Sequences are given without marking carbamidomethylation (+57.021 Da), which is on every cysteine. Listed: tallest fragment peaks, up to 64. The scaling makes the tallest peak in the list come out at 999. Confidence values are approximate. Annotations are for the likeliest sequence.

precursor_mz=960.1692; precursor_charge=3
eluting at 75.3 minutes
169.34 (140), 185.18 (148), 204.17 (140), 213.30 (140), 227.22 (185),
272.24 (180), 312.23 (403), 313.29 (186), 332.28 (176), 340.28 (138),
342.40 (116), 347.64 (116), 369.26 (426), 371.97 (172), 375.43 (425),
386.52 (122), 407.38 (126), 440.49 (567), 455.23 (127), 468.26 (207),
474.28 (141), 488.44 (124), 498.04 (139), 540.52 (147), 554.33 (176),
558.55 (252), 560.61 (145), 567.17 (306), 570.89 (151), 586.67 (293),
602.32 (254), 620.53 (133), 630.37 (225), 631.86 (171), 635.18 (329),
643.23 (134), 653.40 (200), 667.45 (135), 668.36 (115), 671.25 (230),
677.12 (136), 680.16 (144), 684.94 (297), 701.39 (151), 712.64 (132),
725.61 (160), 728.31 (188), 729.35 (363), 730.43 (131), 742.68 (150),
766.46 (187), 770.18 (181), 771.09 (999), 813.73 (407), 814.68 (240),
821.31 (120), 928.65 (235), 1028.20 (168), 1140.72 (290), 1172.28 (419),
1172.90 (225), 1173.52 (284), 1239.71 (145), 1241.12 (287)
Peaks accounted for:
204.17 → y2+
375.43 → y3+
407.38 → y7++
474.28 → y4+
620.53 → y11++
630.37 → b5+
635.18 → b11++
684.94 → b12++
729.35 → b6+
730.43 → b6+ isotope
742.68 → b13++
771.09 → b14++
813.73 → y7+
814.68 → y7+ isotope
928.65 → y8+
1140.72 → y10+
1239.71 → y11+
Top hit: DYVDHVSQVEPVDGVVLVDPELVK(+43.01)GK
Reliability: 70%
Other contenders: DYVDHVSQVEPVDGVVLVDPELVKGK(+43.01) 20%
Source protein: S-arrestin (Sag, P20443) | Protein positions: 31-56 | Protein's organism: Mus musculus

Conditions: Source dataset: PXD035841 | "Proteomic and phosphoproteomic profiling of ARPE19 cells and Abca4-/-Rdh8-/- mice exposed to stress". The study covers Homo sapiens and Mus musculus. Sample conditions: genotype: Abca4-/-Rdh8-/- double knockout; material: retina. The proteins underwent trypsin digestion. Recorded with HCD fragmentation (instrument: Orbitrap Fusion Lumos). Fragment masses are of low resolution, good to about 0.5 m/z.